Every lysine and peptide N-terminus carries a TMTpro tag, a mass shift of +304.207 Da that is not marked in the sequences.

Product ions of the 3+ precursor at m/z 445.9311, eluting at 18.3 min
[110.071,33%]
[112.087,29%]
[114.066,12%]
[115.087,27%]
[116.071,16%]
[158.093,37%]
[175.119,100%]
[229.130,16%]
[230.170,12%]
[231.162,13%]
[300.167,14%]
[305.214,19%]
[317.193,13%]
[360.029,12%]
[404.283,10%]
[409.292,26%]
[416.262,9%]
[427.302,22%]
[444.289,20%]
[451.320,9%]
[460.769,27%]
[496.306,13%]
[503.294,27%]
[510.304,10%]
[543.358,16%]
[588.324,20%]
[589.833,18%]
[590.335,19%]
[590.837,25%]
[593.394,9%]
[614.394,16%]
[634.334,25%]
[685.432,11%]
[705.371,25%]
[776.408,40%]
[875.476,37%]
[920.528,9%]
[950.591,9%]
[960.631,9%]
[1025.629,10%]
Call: RVAAMSVAAR
Confidence in the match: 99%
Modified residues: only the fixed ones; Monoisotopic mass: 1334.7777 Da; Precursor error: -4.7 ppm; Matched intensity: 60%; Cleavages seen: 8 of 9; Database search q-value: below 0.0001; Protein's organism: Homo sapiens; Precursor neutral mass: 1334.771 Da; Stretches of unproven order: none
Interpreted peaks: y1 at 175.119 | y3 at 317.193 | y4 at 416.262 | y5 at 503.294 | y6 at 634.334 | y7 at 705.371 | y8 at 776.408 | y9 at 875.476 | b1 2+ at 231.162 | b6 at 920.528 | b6 2+ at 460.769 | b7 2+ at 510.304 | y1-NH3 at 158.093 | y2-NH3 at 229.130 | y3-NH3 at 300.167 | b2-NH3 at 543.358 | b3-NH3 at 614.394 | b4-NH3 at 685.432 | immonium R-NH3 at 112.087 | whole tag at 305.214

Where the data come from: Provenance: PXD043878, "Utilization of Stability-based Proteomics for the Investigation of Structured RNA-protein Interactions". Organism(s): Homo sapiens. Experimental condition: strain: LNCaP; material: nuclear lysate. Protease: trypsin. The measurements used Orbitrap Exploris 480 as the mass spectrometer and HCD for fragmentation.